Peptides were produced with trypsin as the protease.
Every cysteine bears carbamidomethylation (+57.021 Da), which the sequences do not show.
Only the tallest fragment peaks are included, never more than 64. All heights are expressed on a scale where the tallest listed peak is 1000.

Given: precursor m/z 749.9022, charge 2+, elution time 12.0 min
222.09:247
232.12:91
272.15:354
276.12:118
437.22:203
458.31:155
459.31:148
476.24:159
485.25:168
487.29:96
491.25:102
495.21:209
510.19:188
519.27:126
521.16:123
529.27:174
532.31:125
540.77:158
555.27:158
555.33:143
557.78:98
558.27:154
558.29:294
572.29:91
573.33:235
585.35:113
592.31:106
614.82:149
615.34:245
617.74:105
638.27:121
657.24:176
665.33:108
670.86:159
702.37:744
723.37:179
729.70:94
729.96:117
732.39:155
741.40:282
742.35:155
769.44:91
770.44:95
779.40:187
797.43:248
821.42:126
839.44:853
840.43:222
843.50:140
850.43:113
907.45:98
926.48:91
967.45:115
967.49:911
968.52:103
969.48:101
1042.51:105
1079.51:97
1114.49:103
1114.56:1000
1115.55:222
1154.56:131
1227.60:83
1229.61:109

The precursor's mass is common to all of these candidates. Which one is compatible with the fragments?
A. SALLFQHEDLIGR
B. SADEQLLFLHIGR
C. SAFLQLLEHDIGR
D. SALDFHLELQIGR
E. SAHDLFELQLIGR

A fits best. Matching b and y ions: 11 for A, 1 for B, 2 for C, 1 for D and 2 for E.

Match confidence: near certain
Peak annotations: y4 (458.31), y5 +D (573.33), y6 +E (702.37), y7 +H (839.44), y8 +Q (967.49), y9 +F (1114.56), y9 2+ (557.78), y11 2+ +LL (670.86), b5 (532.31), b7 +QH (797.43), b8 +E (926.48), b10 +DL (1154.56), y5-H2O (555.33), y7-H2O (821.42), b7-H2O (779.40), precursor-NH3 2+ (741.40), int. QHED (510.19)